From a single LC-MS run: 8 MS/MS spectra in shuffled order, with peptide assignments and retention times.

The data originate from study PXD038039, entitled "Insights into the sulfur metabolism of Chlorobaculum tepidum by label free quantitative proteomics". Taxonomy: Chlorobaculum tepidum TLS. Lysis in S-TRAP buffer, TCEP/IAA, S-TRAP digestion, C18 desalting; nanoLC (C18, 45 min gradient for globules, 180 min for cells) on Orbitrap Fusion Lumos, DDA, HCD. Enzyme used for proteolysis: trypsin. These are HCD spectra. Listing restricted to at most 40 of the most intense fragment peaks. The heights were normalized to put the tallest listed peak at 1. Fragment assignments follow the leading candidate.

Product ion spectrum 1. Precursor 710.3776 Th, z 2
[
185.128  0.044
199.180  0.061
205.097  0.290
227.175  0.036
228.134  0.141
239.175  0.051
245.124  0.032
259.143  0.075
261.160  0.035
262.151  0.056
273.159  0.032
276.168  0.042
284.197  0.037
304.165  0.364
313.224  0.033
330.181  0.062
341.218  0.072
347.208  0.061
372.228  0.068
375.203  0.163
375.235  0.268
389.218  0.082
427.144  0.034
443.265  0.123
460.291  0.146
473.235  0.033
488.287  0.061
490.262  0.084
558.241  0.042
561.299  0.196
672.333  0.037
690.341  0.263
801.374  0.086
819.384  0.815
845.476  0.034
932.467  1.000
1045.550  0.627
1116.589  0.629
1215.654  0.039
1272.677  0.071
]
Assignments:
| m/z | ion |
|---|---|
| 932.467 | y8 |
| 819.384 | y7 |
| 1116.589 | y10 |
| 1045.550 | y9 |
| 304.165 | b3 |
| 205.097 | b2 |
| 375.235 | y3 |
| 690.341 | y6 |
| 561.299 | y5 |
| 375.203 | b4 |
| 460.291 | a5 |
| 228.134 | internal-GVA |
| 801.374 | y7-H2O |
| 490.262 | y4 |
| 341.218 | internal-GVAL |
| 1272.677 | y12 |
| 488.287 | b5 |
| 199.180 | internal-LI-CO |
| 347.208 | a4 |
| 262.151 | y2 |
| 185.128 | internal-AL |
| 276.168 | a3 |
| 1215.654 | y11 |
| 284.197 | internal-VAL |
| 672.333 | y6-H2O |
| 227.175 | internal-LI |
| 473.235 | y4-NH3 |
| 245.124 | y2-NH3 |
Plausible peptides:
  FGVALIEEADLSR, near certain, 99%
RT (min): 140.2

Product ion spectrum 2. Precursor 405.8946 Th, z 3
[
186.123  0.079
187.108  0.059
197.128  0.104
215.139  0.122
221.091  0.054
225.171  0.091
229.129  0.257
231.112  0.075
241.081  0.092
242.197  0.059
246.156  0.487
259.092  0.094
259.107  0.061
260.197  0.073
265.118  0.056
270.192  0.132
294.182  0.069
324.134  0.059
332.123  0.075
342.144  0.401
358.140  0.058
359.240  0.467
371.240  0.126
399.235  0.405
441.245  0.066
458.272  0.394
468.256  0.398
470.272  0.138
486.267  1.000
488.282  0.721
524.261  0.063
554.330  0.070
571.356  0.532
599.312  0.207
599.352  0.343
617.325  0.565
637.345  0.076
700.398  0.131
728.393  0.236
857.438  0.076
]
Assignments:
| m/z | ion |
|---|---|
| 486.267 | b4 |
| 488.282 | y4 |
| 617.325 | y5 |
| 571.356 | a5 |
| 246.156 | y2 |
| 359.240 | y3 |
| 399.235 | b3 |
| 468.256 | b4-H2O |
| 458.272 | a4 |
| 599.352 | b5 |
| 229.129 | y2-NH3 |
| 728.393 | b6 |
| 599.312 | y5-H2O |
| 470.272 | y4-H2O |
| 270.192 | b2 |
| 700.398 | a6 |
| 371.240 | a3 |
| 259.092 | internal-EE |
| 241.081 | internal-EE-H2O |
| 857.438 | b7 |
| 242.197 | a2 |
Plausible peptides:
  RLESLEEIAR, near certain, 99%
RT (min): 96.6

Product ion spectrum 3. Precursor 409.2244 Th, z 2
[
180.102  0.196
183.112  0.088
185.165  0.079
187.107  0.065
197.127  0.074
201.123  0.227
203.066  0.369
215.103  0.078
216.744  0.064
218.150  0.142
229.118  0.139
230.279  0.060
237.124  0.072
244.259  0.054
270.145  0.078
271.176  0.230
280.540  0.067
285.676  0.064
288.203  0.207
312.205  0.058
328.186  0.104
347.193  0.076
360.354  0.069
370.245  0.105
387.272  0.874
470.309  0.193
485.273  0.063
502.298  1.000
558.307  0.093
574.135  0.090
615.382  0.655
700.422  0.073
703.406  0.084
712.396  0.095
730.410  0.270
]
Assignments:
| m/z | ion |
|---|---|
| 502.298 | y4 |
| 387.272 | y3 |
| 615.382 | y5 |
| 203.066 | b2 |
| 730.410 | y6 |
| 271.176 | y2-NH3 |
| 201.123 | internal-DL-CO |
| 288.203 | y2 |
| 229.118 | internal-DL |
| 370.245 | y3-NH3 |
| 328.186 | internal-LDV |
| 712.396 | y6-H2O |
| 215.103 | internal-DV |
| 187.107 | internal-DV-CO |
| 485.273 | y4-NH3 |
Plausible peptides:
  SDLDVIR, near certain, 99%
RT (min): 74.2

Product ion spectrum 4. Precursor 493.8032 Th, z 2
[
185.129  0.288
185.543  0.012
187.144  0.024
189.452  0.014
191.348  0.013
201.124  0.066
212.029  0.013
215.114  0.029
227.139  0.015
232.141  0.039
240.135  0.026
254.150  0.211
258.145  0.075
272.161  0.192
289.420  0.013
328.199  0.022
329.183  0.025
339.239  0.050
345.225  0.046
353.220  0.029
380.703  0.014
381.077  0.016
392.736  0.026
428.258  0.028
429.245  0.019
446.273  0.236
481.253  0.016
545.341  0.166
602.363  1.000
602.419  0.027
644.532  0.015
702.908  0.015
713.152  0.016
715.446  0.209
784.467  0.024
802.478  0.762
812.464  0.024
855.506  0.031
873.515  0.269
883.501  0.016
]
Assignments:
| m/z | ion |
|---|---|
| 602.363 | y6 |
| 802.478 | y8 |
| 185.129 | b2 |
| 873.515 | y9 |
| 446.273 | y4 |
| 254.150 | b3-H2O |
| 715.446 | y7 |
| 272.161 | b3 |
| 545.341 | y5 |
| 258.145 | internal-SLG |
| 201.124 | internal-SL |
| 345.225 | y3 |
| 232.141 | y2 |
| 855.506 | y9-H2O |
| 215.114 | y2-NH3 |
| 428.258 | y4-H2O |
| 392.736 | y8-H2O(2+) |
| 240.135 | internal-SLG-H2O |
| 329.183 | internal-ASLG |
| 784.467 | y8-H2O |
| 328.199 | y3-NH3 |
| 429.245 | y4-NH3 |
Plausible peptides:
  LASLGVTLGR, near certain, 99%
RT (min): 104.8

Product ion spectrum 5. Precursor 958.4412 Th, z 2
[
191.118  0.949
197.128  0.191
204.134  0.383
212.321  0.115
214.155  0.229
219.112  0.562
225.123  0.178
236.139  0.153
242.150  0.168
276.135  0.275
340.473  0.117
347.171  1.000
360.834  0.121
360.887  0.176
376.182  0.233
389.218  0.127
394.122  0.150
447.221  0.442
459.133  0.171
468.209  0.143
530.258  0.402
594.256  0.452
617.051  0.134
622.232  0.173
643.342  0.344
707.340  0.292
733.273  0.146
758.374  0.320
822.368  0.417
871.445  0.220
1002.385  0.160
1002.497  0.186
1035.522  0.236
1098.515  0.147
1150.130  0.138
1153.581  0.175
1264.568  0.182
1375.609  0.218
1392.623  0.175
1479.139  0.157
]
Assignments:
| m/z | ion |
|---|---|
| 347.171 | b3 |
| 191.118 | a2 |
| 219.112 | b2 |
| 594.256 | y6 |
| 447.221 | y5 |
| 822.368 | y8 |
| 530.258 | y6-CH4SO |
| 204.134 | y2 |
| 643.342 | y7-CH4SO |
| 758.374 | y8-CH4SO |
| 707.340 | y7 |
| 276.135 | internal-FQ |
| 376.182 | y4 |
| 214.155 | internal-QI-CO |
| 1264.568 | y12-CH4SO |
| 1392.623 | y13-CH4SO |
| 242.150 | internal-QI |
| 394.122 | internal-DDY |
| 1098.515 | y10 |
| 389.218 | internal-FQI |
Plausible peptides:
  AFQIQDDYLDIM(ox)AGDGK, near certain, 99%
RT (min): 129.1

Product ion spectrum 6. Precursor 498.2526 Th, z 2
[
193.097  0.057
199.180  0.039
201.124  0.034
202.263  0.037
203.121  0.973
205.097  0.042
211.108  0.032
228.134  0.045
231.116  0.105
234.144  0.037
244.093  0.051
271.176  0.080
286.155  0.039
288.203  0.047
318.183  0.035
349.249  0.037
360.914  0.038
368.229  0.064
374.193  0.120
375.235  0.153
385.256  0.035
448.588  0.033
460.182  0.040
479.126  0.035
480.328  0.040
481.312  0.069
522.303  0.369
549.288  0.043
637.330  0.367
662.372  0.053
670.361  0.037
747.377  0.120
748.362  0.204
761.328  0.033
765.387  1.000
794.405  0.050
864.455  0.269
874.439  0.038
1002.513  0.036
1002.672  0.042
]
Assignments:
| m/z | ion |
|---|---|
| 765.387 | y6 |
| 203.121 | a2 |
| 522.303 | y4 |
| 637.330 | y5 |
| 864.455 | y7 |
| 748.362 | y6-NH3 |
| 375.235 | y3 |
| 374.193 | y6-H2O(2+) |
| 747.377 | y6-H2O |
| 231.116 | b2 |
| 271.176 | y2-NH3 |
| 244.093 | internal-QD |
| 288.203 | y2 |
| 228.134 | internal-VQ |
| 201.124 | internal-SL |
Plausible peptides:
  MVQDFSLR, near certain, 99%
RT (min): 90.0

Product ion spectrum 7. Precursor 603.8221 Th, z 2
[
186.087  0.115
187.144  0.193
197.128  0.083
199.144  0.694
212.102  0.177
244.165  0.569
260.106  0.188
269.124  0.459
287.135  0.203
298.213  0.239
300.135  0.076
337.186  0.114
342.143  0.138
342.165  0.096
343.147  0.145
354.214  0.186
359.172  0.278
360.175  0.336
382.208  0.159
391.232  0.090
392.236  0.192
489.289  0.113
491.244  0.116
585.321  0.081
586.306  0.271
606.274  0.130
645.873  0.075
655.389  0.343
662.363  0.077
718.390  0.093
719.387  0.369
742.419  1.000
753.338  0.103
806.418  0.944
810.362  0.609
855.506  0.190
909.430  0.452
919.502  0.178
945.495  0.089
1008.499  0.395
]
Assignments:
| m/z | ion |
|---|---|
| 199.144 | b2 |
| 810.362 | y7 |
| 909.430 | y8 |
| 1008.499 | y9 |
| 298.213 | b3 |
| 606.274 | y5 |
| 491.244 | y4 |
| 753.338 | y6 |
Plausible peptides:
  VVVVGFDENTK, near certain, 99%
Likely also present: GGATLSGGGLM(ox)LR, charge 2, m/z 603.32; its peaks: b3 186.087, b4 287.135, y6 662.363, y7 719.387, y8 806.418, y9 919.502
RT (min): 90.4

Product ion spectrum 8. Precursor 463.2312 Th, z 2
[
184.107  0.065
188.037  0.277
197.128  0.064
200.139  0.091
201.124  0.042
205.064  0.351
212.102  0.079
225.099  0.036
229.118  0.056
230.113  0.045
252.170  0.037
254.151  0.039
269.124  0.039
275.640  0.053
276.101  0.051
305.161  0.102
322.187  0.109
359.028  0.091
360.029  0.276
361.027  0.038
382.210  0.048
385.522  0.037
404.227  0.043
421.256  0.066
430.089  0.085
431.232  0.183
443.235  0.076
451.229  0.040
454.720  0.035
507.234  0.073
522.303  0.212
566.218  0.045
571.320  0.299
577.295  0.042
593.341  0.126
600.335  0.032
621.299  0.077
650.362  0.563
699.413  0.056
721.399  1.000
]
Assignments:
| m/z | ion |
|---|---|
| 721.399 | y7 |
| 650.362 | y6 |
| 205.064 | b2 |
| 522.303 | y4 |
| 431.232 | p-CH4SO(2+) |
| 593.341 | y5 |
| 322.187 | y2 |
| 305.161 | y2-NH3 |
| 212.102 | b3-CH4SO |
| 421.256 | y3 |
| 276.101 | b3 |
| 230.113 | internal-GAT |
| 404.227 | y3-NH3 |
| 201.124 | internal-TV |
| 269.124 | b4-CH4SO |
| 454.720 | p-NH3(2+) |
Plausible peptides:
  GM(ox)AGATVFR, near certain, 99%
RT (min): 60.4